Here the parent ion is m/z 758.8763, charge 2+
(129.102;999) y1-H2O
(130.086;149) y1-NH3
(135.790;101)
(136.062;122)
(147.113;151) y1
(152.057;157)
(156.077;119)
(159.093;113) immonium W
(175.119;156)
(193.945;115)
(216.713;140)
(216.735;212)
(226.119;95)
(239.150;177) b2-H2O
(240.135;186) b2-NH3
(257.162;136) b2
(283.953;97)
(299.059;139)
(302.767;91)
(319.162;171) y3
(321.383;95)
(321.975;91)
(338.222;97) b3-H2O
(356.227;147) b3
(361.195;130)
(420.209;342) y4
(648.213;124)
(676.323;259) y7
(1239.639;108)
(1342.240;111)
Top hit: KQVNQGWGAQTGDK (0.90)
Modifications: none | Elemental formula: C64H101N21O22 | Intensity explained: 57% | Bond coverage: 6 of 13 | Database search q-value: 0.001

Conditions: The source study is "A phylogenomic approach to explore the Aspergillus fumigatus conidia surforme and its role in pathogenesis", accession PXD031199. Recorded for this sample: material: conidial surface peptides (trypsin shaving); medium: potato dextrose agar. enzyme=trypsin. What were the spectra measured on? Q Exactive HF.